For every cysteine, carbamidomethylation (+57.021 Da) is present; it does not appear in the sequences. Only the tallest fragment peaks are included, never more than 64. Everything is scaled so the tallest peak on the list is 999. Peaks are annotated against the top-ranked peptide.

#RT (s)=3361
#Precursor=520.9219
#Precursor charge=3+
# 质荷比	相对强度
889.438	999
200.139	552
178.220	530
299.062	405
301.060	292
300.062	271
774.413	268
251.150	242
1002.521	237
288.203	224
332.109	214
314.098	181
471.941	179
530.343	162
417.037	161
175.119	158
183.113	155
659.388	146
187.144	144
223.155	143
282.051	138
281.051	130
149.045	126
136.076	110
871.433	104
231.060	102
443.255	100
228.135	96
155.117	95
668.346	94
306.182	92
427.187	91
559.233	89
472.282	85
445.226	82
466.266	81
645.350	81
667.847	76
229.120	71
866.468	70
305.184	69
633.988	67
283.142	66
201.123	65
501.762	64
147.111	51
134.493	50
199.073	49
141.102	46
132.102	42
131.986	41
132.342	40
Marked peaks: 175.119 [y1 +R], 288.203 [y2 +L], 530.343 [y3 +K[+114.0429]], 659.388 [y4 +E], 774.413 [y5 +D], 889.438 [y6 +D], 445.226 [y6(2+)], 1002.521 [y7 +I], 501.762 [y7(2+)], 228.135 [b2 +NL], 559.233 [b5 +DDT], 871.433 [y6-H2O], 200.139 [a2], 314.098 [int DDT-H2O], 332.109 [int DDT]
Suggested sequence: NLDDTIDDEK[+114.0429]LR (confidence 99%)
Modified residues: a diglycine remnant of ubiquitin on K10; Molecular formula: C63H105N19O27; Precursor mass error: +0.7 ppm; Explained intensity: 43%; Backbone bonds with an ion: 8 of 11; Order not shown by the fragments: N1-L2, D3-T5

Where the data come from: organism=Homo sapiens. Sample details: strain: HEK293T; material: cells; genotype: mysterin wild type overexpression; extract: K-ε-GG ubiquitin remnant peptide enrichment. The enzyme used for digestion was trypsin. Recorded with HCD fragmentation (instrument: Orbitrap Fusion Lumos).